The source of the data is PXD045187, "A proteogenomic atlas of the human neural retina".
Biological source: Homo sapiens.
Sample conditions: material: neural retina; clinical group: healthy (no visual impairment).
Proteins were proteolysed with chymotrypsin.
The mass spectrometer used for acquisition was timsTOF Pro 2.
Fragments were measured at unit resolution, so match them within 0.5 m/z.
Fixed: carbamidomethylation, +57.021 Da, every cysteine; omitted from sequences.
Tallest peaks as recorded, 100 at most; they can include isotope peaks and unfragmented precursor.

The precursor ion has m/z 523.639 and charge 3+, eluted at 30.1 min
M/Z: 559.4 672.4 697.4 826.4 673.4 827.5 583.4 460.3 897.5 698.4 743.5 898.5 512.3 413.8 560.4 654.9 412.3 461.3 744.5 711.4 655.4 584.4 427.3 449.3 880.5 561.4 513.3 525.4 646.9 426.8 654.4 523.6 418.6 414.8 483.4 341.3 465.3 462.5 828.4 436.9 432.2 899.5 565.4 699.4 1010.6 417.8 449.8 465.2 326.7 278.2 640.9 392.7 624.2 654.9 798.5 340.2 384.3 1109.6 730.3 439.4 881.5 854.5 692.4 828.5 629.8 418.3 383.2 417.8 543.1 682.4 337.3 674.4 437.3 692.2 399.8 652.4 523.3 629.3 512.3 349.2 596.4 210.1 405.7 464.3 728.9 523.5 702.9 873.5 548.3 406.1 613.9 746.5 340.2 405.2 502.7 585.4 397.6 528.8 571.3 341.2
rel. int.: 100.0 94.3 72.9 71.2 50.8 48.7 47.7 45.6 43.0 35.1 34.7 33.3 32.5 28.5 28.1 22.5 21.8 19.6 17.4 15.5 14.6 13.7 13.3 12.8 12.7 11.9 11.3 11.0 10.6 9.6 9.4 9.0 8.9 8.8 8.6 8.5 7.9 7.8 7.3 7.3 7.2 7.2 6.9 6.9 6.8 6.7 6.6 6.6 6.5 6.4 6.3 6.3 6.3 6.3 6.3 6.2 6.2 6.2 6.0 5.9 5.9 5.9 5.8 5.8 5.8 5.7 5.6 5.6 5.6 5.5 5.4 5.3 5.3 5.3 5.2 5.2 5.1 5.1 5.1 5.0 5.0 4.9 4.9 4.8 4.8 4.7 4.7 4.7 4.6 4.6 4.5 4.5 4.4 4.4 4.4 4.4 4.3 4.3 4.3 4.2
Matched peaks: 460.3: y4 | 559.4: y5 +V | 672.4: y6 +L | 743.5: y7 +A | 512.3: b4 | 583.4: b5 +A | 697.4: b6 +N | 826.4: b7 +E | 413.8: b7 2+ | 897.5: b8 +A | 449.3: b8 2+ | 1010.6: b9 +L | 1109.6: b10 +V | 654.9: b12 2+ +KA | 711.4: b13 2+ +L | 654.4: y6-H2O | 565.4: b5-H2O | 880.5: b8-NH3 | 513.3: b4 isotope | 560.4: y5 isotope | 584.4: b5 isotope | 673.4: y6 isotope | 698.4: b6 isotope | 744.5: y7 isotope | 827.5: b7 isotope | 881.5: b8-NH3 isotope
Putative IDs:
- IRIEANEALVKALE, probability 99%
Modified residues: none
Intensity explained: 63%
Backbone bonds with an ion: 9 of 13
Measured neutral mass: 1567.895 Da
Peptide ends: one end was not made by the enzyme
Stretches of unproven order: I1-E4, K11-A12